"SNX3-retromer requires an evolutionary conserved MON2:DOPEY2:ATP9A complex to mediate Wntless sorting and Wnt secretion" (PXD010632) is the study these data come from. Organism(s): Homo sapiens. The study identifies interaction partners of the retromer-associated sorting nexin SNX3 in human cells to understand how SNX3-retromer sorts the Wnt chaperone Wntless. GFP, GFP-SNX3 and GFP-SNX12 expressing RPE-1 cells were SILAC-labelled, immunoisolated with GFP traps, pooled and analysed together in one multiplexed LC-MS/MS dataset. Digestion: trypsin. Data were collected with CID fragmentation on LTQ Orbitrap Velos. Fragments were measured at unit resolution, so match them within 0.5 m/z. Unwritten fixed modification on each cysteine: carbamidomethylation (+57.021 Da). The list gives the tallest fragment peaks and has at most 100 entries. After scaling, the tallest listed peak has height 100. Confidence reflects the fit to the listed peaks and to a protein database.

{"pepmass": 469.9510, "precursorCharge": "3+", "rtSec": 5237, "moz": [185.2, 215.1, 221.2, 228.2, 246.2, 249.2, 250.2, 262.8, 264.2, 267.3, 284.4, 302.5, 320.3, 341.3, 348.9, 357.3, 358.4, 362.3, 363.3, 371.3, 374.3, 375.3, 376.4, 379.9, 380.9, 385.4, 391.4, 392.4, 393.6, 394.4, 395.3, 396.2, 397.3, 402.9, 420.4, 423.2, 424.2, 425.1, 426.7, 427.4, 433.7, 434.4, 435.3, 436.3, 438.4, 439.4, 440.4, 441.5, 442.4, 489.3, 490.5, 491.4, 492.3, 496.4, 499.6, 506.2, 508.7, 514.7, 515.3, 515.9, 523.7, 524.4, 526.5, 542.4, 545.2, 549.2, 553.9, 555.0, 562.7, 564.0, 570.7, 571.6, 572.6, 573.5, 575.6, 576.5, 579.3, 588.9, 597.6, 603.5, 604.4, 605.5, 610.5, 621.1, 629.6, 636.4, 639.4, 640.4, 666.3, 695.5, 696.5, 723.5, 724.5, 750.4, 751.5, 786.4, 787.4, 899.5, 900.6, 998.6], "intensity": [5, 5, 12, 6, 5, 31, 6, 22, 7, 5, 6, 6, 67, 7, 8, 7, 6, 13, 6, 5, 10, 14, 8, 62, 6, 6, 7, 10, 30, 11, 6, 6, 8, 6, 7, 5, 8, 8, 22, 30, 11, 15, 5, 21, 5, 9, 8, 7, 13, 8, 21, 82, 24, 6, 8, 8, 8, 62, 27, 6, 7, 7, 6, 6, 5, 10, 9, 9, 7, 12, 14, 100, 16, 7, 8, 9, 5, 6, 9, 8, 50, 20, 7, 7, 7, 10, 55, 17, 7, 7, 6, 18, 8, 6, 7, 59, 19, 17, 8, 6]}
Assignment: EHLR[Label:13C(6)]DFLVQIK[Label:2H(4)] 0.99
PTMs: a heavy SILAC label on R4 and a SILAC label on K11
Monoisotopic mass: 1406.8279 Da
Error: +2.3 ppm
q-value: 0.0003
Species: Homo sapiens
Measured neutral mass: 1406.831 Da
Peak identities: [(571.6, "y9²⁺"), (491.4, "y4"), (320.3, "b5-H2O²⁺"), (514.7, "y8²⁺"), (786.4, "b6-H2O"), (604.4, "y5"), (249.2, "b2-H2O"), (427.4, "y10³⁺"), (492.3, "y4+i"), (605.5, "y5+i"), (787.4, "b6-H2O+i"), (899.5, "b7-H2O"), (362.3, "b3-H2O"), (564.0, "b9-H2O²⁺"), (433.7, "y7²⁺"), (392.4, "y3"), (374.3, "y3-H2O"), (900.6, "b7-H2O+i"), (264.2, "y2"), (751.5, "y6"), (542.4, "b4")]